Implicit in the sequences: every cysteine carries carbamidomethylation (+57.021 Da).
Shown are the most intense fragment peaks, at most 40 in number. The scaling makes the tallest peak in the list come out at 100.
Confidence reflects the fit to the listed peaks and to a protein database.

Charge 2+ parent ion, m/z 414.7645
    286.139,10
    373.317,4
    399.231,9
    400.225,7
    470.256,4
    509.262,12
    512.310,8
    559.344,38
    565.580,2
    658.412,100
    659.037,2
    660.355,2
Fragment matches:
* 399.23 = b4
* 512.31 = b5
* 559.34 = y5
* 658.41 = y6
Sequence: GIVEIAVK [0.50]; or GLVELAVK [0.50]
Precursor neutral mass: 827.514 Da

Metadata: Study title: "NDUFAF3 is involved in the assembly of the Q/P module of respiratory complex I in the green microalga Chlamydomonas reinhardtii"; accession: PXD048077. Taxon: Chlamydomonas reinhardtii. Digestion was done with trypsin. Data acquired on Q Exactive.